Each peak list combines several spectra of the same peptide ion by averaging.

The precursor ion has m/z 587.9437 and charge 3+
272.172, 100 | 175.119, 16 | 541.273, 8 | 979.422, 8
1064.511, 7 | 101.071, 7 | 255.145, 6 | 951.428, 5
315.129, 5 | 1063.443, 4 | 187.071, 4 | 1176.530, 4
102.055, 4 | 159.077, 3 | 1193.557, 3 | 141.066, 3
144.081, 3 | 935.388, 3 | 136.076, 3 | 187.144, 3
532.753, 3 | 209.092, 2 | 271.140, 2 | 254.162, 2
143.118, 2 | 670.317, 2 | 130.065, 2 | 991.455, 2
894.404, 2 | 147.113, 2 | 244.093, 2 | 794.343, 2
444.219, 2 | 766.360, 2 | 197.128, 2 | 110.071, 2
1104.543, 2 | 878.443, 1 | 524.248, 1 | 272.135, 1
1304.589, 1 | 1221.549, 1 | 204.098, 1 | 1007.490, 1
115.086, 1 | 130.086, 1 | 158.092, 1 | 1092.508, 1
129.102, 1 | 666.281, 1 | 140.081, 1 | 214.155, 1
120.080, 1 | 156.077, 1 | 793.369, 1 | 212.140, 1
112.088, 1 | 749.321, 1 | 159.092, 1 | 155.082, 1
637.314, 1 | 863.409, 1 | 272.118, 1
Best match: ADQIQWSAGIEPGDPR plus a sodium ion in place of a proton (+21.982 Da), site not determined (prob. 90%)
Organism: Escherichia coli
Fragment matches: y1 at 175.119, y2 at 272.172, y4 at 444.219, y5 at 541.273, y5^2+ at 271.140, y6 at 670.317, b9 at 979.422, b10 at 1092.508, b11 at 1221.549, y1-NH3 at 158.092, y2-H2O at 254.162, y2-NH3 at 255.145, y5-NH3 at 524.248, a9 at 951.428, a10 at 1064.511, a11 at 1193.557, int SA-H2O at 141.066, int PG at 155.082, int SA at 159.077, immonium Q at 101.071, immonium E at 102.055, immonium R-NH3 at 112.088, immonium W at 159.092

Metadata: The biological source of the sample is Escherichia coli. Fragmentation type: HCD.